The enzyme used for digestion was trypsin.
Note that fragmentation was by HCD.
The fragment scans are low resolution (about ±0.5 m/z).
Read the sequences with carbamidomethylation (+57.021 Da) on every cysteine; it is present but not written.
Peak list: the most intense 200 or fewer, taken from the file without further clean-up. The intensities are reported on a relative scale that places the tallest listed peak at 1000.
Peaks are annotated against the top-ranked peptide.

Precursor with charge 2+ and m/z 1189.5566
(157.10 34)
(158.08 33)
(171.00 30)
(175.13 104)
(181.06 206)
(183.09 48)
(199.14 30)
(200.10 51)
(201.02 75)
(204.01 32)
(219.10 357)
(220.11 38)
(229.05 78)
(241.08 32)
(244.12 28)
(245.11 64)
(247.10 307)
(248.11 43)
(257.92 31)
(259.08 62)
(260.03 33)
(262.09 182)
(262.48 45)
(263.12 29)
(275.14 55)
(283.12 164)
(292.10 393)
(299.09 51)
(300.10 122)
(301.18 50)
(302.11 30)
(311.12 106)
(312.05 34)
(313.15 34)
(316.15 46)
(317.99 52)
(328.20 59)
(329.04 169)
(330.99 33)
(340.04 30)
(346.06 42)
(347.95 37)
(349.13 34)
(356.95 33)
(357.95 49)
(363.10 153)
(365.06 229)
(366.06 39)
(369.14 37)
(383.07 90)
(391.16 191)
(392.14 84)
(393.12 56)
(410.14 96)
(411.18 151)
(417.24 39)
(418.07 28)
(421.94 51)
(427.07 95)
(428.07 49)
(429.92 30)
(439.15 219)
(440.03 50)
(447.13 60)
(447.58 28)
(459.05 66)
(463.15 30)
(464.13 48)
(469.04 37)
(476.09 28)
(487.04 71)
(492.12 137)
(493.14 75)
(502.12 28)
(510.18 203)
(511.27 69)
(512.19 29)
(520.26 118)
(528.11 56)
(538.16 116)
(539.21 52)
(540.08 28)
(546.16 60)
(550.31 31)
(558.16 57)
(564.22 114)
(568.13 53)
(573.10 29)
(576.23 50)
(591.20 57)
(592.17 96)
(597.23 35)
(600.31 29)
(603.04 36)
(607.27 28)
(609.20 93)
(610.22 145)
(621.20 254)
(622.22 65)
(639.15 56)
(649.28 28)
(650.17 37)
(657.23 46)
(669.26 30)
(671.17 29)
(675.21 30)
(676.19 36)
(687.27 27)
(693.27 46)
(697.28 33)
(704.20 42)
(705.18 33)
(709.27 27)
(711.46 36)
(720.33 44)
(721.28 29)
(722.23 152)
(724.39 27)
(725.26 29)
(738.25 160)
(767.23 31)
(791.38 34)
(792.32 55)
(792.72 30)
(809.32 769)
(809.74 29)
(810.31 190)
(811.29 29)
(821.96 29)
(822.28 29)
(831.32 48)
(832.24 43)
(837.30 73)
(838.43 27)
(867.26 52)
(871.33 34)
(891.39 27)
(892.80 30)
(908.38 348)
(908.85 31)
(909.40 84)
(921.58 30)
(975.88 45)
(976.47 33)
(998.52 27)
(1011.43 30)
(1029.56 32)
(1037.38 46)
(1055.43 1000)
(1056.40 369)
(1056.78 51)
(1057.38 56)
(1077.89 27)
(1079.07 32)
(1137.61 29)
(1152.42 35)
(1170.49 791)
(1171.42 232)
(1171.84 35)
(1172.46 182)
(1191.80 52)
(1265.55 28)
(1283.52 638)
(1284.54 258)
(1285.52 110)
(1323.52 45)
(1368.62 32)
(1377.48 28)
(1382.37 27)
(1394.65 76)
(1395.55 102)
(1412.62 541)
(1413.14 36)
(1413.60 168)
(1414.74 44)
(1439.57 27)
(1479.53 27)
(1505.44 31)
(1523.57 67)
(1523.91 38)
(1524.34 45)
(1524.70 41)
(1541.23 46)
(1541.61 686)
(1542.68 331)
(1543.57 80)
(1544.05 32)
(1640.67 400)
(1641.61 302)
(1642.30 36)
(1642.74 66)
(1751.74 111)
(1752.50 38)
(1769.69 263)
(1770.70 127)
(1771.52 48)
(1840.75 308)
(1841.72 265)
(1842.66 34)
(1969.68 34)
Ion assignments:
* 175.13 = y1
* 262.09 = y2
* 391.16 = y3
* 621.20 = y5
* 722.23 = y6
* 809.32 = y7
* 908.38 = y8
* 1055.43 = y9
* 1170.49 = y10
* 1283.52 = y11
* 1412.62 = y12
* 1541.61 = y13
* 1640.67 = y14
* 1769.69 = y15
* 1840.75 = y16
* 247.10 = b2
* 410.14 = b3
* 538.16 = b4
* 609.20 = b5
* 738.25 = b6
* 837.30 = b7
* 1323.52 = b11
* 244.12 = y2-H2O
* 245.11 = y2-NH3
* 502.12 = y4-H2O
* 792.32 = y7-NH3
* 891.39 = y8-NH3
* 1152.42 = y10-H2O
* 1265.55 = y11-H2O
* 1394.65 = y12-H2O
* 1395.55 = y12-NH3
* 1751.74 = y15-H2O
* 229.05 = b2-H2O
* 591.20 = b5-H2O
* 592.17 = b5-NH3
* 720.33 = b6-H2O
* 219.10 = a2
* 510.18 = a4
* 520.26 = y4 or b4-H2O
* 539.21 = b4 13C
* 622.22 = y5 13C
* 838.43 = b7 13C
* 1056.40 = y9 13C
* 1171.42 = y10 13C
* 1284.54 = y11 13C
* 1542.68 = y13 13C
* 1641.61 = y14 13C
* 1770.70 = y15 13C
* 1841.72 = y16 13C
Top hit: VFYQAEVEELDFVSTTEESR
Chance of being right: 99%
Other possibilities: -
Formula: C105H156N24O39
Theoretical neutral mass: 2377.0962 Da
Precursor mass error: +1.0 ppm
Matched intensity: 57%
Backbone bonds with an ion: 17 of 19
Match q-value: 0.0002